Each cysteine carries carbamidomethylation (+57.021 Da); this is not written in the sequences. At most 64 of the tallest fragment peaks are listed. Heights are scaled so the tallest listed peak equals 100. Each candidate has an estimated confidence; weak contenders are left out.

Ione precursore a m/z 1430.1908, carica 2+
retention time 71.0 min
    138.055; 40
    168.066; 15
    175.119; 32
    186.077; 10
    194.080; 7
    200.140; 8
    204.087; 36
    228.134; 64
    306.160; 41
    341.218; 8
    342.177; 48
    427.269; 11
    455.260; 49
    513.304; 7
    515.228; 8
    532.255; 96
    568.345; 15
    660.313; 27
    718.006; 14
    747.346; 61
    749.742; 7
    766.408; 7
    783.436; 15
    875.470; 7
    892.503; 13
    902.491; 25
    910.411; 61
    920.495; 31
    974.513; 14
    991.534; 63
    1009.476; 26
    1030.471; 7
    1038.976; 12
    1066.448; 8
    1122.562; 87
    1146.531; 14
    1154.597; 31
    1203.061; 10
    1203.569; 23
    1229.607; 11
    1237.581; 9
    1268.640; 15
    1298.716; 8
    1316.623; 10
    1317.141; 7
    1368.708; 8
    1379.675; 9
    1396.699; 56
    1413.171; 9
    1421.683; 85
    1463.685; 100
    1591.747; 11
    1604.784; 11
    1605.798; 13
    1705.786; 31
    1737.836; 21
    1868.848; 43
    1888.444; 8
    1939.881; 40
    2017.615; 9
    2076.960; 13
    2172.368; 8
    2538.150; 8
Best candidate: NLNIINTHAYNQPEDLVYSQPEMR
Assignment confidence: high, 99%
Precursor error: +0.5 ppm
Explained intensity: 85%
Bonds covered: 19 of 23
Organism: Homo sapiens
Ion assignments: 175.119: y1 | 200.140: a2 | 228.134: b2 | 306.160: y2 | 341.218: int LNI | 342.177: b3 | 427.269: a4 | 455.260: b4 | 515.228: y4-NH3 | 532.255: y4 | 568.345: b5 | 660.313: y5 | 747.346: y6 | 766.408: b7-NH3 | 783.436: b7 | 892.503: a8 | 902.491: b8-H2O | 910.411: y7 | 920.495: b8 | 974.513: b9-NH3 | 991.534: b9 | 1009.476: y8 | 1030.471: y17-NH3 2+ | 1038.976: y17 2+ | 1122.562: y9 | 1146.531: y19 2+ | 1154.597: b10 | 1203.061: y20 2+ | 1203.569: y20 2+ M+1 | 1237.581: y10 | 1268.640: b11 | 1316.623: y22 2+ | 1368.708: a12 | 1379.675: b12-NH3 | 1396.699: b12 | 1421.683: p-NH3 2+ | 1463.685: y12 | 1591.747: y13 | 1604.784: b14-H2O | 1605.798: b14-H2O M+1 | 1705.786: y14 | 1868.848: y15 | 1939.881: y16 | 2076.960: y17

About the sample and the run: Source organism: Homo sapiens. The sample: material: kidney tissue; method: LC-MS/MS, Q Exactive HF. Protease for the digest: trypsin. Method used for fragmentation: HCD.